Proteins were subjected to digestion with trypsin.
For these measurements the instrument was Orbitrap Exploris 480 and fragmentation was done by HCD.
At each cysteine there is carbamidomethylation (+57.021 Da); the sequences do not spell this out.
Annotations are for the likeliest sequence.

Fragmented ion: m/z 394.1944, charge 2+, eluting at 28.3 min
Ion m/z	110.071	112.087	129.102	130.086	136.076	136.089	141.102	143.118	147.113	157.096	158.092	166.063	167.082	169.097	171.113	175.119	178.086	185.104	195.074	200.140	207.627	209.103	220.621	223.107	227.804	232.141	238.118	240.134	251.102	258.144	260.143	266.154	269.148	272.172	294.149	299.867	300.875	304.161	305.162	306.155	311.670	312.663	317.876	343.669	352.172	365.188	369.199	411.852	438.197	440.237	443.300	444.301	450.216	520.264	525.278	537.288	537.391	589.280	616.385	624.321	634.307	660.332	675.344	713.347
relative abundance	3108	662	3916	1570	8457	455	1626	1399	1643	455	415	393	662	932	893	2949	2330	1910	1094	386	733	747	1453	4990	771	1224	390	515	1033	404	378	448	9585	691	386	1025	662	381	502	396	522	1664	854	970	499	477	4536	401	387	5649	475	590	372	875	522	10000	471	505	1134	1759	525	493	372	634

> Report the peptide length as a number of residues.
Residues: 7.

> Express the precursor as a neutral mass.
786.374 Da = 2 × (m/z − 1.00728).

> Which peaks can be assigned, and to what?
175.119 [y1+], 232.141 [y2+], 369.199 [y3+], 440.237 [y4+], 220.621 [y4++], 537.288 [y5+], 269.148 [y5++], 624.321 [y6+], 312.663 [y6++], 251.102 [b2+], 158.092 [y1-NH3+], 352.172 [y3-NH3+], 520.264 [y5-NH3+], 223.107 [a2+], 141.102 [PA-CO internal], 169.097 [PA internal], 209.103 [AH internal], 306.155 [PAH internal], 110.071 [H immonium], 112.087 [R-NH3 immonium], 136.076 [Y immonium]

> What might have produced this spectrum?
YSPAHGR
Certainty: 0.99

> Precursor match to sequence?
That is an error of -3.9 ppm, since the calculated m/z is 394.1959.